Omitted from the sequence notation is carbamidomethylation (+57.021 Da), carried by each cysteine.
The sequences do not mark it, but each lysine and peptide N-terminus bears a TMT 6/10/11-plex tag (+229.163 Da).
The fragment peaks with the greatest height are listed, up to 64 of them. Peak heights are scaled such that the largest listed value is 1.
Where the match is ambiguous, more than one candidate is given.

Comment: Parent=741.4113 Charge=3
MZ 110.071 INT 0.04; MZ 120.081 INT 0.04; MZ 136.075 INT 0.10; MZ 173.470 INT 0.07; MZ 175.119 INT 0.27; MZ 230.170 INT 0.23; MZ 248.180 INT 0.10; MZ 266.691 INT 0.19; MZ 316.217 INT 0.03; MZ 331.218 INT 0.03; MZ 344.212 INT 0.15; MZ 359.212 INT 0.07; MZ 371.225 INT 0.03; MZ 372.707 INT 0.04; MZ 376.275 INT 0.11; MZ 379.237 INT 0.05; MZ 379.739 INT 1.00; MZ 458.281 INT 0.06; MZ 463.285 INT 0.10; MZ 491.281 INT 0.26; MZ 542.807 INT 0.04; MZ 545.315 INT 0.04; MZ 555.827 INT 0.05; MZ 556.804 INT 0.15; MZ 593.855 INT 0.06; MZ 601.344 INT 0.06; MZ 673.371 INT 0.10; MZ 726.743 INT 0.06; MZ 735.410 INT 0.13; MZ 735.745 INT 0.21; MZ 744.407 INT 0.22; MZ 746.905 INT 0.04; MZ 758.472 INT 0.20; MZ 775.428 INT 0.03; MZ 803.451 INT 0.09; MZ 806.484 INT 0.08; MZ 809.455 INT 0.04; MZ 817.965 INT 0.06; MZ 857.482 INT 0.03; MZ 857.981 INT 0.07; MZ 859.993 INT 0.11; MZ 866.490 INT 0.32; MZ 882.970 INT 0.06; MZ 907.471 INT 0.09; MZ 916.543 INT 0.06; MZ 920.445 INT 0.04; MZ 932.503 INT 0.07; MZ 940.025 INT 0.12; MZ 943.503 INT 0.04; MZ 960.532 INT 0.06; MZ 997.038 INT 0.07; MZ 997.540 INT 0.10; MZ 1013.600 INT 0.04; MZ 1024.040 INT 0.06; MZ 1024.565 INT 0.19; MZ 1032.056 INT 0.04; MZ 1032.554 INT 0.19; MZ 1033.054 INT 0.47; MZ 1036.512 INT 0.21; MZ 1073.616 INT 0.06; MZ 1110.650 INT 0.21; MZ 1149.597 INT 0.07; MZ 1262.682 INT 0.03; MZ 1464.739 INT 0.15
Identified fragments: y1 = 175.119, y2^2+ = 266.691, y4 = 758.472, y4^2+ = 379.739, y6 = 960.532, y7 = 1073.616, y8^2+ = 593.855, y11^2+ = 775.428, y13^2+ = 882.970, y14^2+ = 932.503, b1 = 359.212, b2 = 458.281, b3 = 545.315, b4 = 673.371, b5 = 744.407, b6 = 907.471, b7 = 1036.512, b8 = 1149.597, b9 = 1262.682, b11 = 1464.739, y4-NH3^2+ = 371.225, y6-NH3 = 943.503, p-H2O^3+ = 735.410, Imm-Y = 136.075, tag ion = 230.170, p-H2O^3+ isotope = 735.745
Sequences that fit: {"EVSQAYEILSDPEKR": 0.90}
Molecular formula: C92[13C]8H162N22[15N]2O32 | Calculated monoisotopic mass: 2221.1996 Da | Precursor error: +5.6 ppm | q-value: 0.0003 | Protein's organism: Chaetomium thermophilum | Order taken from the database: S10-D11, P12-E13

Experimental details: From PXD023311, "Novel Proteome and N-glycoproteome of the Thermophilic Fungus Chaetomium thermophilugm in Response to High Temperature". Sample from Thermochaetoides thermophila. The peptides come from proteins digested with trypsin. Acquisition details: instrument Q Exactive Plus, fragmentation HCD.